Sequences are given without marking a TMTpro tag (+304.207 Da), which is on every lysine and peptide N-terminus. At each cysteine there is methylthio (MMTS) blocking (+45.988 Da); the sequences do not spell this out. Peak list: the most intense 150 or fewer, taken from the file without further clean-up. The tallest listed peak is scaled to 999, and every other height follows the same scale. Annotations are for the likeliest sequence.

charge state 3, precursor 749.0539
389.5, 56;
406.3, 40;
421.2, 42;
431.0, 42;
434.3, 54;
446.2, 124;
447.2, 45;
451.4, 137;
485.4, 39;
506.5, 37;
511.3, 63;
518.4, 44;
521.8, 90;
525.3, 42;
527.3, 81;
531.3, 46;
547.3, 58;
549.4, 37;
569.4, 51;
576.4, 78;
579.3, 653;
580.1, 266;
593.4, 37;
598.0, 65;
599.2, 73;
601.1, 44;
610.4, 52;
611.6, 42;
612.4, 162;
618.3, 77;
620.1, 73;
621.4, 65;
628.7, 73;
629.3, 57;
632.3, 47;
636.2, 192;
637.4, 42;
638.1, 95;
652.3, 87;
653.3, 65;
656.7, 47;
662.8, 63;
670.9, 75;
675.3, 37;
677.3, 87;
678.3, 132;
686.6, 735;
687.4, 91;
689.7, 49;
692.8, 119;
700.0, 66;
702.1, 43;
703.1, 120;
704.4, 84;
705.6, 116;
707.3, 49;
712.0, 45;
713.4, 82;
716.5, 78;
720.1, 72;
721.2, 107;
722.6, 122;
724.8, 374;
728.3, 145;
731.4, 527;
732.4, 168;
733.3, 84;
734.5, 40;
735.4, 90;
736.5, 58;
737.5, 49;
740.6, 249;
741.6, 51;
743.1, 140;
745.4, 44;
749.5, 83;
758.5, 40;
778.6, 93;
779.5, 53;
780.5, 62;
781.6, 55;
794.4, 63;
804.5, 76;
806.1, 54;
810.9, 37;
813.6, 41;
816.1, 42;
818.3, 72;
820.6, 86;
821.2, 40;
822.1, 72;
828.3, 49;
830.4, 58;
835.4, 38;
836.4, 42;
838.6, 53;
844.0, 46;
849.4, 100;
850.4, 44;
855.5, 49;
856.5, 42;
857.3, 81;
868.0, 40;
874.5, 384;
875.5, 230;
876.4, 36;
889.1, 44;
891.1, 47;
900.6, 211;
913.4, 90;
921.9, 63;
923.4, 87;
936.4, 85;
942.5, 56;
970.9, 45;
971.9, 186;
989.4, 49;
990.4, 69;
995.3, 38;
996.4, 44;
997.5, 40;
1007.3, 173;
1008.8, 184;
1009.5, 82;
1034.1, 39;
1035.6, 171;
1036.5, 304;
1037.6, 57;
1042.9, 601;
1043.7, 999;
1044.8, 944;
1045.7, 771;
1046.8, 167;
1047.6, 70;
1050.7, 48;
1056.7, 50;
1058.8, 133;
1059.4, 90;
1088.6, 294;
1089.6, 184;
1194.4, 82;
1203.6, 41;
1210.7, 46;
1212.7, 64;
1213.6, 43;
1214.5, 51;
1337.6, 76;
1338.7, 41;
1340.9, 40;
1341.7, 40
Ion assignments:
* 446.2 = y4
* 745.4 = y7 +GLE
* 874.5 = y8 +E
* 1088.6 = y10 +VD
* 1203.6 = y11 +D
* 511.3 = b2 +GC
* 610.4 = b3 +V
* 521.8 = b4^2 +K
* 686.6 = b7^2 +DVD
* 900.6 = b11^2
* 936.4 = b12^2 +A
* 971.9 = b13^2 +A
* 1036.5 = b14^2 +E
* 579.3 = y13^3 or b5^2
* 447.2 = y4 isotope
* 875.5 = y8 isotope
* 1089.6 = y10 isotope
Best match: GCVKDVDEGLEAAER (prob. 0.99)
Modifications: only the fixed ones
Molecular formula: C81[13C]14H159N21[15N]4O32S2
Calculated monoisotopic mass: 2244.1375 Da
Bond coverage: 10 of 14
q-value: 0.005
Source protein: Acetyl-CoA carboxylase 2 (ACACB, O00763)
Residues: 432-446
Precursor neutral mass: 2244.140 Da
Stretches of unproven order: G1-C2, V6-D7, G9-E11

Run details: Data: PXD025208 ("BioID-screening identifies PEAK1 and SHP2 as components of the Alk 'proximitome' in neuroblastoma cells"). This sample is of Homo sapiens origin. Sample details: strain: neuroblastoma cell line expressing inducible ALK-BirA*; material: cells; extract: streptavidin pull-down of biotinylated proteins. Digest: trypsin. The peptide ions were fragmented by CID; the mass spectrometer was Orbitrap Fusion Lumos. Low-resolution MS/MS; allow 0.5 m/z on fragment masses.